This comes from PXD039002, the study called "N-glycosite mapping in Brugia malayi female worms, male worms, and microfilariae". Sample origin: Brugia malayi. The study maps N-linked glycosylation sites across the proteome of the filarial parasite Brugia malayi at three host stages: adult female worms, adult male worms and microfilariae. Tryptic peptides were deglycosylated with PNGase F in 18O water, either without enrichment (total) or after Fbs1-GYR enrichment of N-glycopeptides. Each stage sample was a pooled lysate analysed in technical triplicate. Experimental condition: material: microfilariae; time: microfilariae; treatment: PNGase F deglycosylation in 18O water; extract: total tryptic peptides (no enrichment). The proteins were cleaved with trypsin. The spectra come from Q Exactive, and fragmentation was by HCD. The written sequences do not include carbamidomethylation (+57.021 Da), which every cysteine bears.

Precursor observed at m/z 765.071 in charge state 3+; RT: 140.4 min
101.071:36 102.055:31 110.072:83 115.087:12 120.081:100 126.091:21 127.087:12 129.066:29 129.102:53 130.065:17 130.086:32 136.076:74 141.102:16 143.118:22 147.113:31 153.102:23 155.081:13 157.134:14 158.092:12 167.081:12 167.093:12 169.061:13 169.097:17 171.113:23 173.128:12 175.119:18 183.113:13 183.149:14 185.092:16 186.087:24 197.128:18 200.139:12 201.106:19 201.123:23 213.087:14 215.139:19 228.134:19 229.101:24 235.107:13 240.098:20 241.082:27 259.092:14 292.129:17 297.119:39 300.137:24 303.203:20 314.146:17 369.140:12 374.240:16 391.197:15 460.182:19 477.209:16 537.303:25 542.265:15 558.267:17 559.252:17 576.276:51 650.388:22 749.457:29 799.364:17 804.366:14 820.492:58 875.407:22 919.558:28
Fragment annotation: y1 +K = 147.113, y3 +GV = 303.203, y4 +A = 374.240, y5 +Y = 537.303, y6 +I = 650.388, y7 +V = 749.457, y8 +A = 820.492, y9 +V = 919.558, b2 +QG = 186.087, b3 +Q = 314.146, b4 +Y = 477.209, b5 +V = 576.276, b7 +PM = 804.366, b8 +A = 875.407, y1-H2O = 129.102, y1-NH3 = 130.086, b2-NH3 = 169.061, b3-NH3 = 297.119, b4-NH3 = 460.182, b5-H2O = 558.267, b5-NH3 = 559.252, a1 = 101.071, a2 = 158.092, int AG = 129.066, int VA-CO = 143.118, int VA = 171.113, int VP = 197.128, int QV-CO = 200.139, int PM-CO = 201.106, int QV = 228.134, int PM = 229.101, int YA = 235.107, int EE-H2O = 241.082, int EE = 259.092, int QY = 292.129, int PMA = 300.137, int QYV = 391.197, int PMAIE = 542.265, imm(E) = 102.055, imm(Y) = 136.076
Best match: QGQYVPMAIEEQVAVIYAGVK
Reliability: firm, 99%
PTMs: none; Calculated monoisotopic mass: 2292.1824 Da; Intensity explained: 65%; Species: Brugia malayi; Observed mass: 2292.191 Da; Residues whose order the peaks leave open: Q1-G2, P6-M7, I9-Q12, G19-V20